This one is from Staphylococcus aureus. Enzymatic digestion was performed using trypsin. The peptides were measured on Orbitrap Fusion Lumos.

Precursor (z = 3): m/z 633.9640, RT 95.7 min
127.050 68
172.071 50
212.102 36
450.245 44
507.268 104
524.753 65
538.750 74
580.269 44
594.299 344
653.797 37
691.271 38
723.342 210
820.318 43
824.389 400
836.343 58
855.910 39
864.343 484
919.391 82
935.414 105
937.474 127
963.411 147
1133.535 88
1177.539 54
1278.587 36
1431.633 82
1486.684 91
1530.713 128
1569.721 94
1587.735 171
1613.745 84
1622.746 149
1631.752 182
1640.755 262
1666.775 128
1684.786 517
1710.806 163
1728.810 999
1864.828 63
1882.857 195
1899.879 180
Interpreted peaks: 172.071 b2, 212.102 internal NP, 450.245 y4, 507.268 y5, 580.269 b6-H2O, 594.299 y6, 723.342 y7, 824.389 y8, 836.343 a8, 855.910 y16-H2O²⁺, 864.343 b8, 935.414 a9, 937.474 y9, 963.411 b9, 1177.539 b11, 1431.633 y13, 1530.713 y14, 1613.745 y15-H2O, 1631.752 y15, 1710.806 y16-H2O, 1728.810 y16, 1899.879 precursor
Suggested sequence: GNPTVEVEVLTESGAFGR with a calcium ion in place of two protons (+37.947 Da) (unlocalised) (confidence 90%)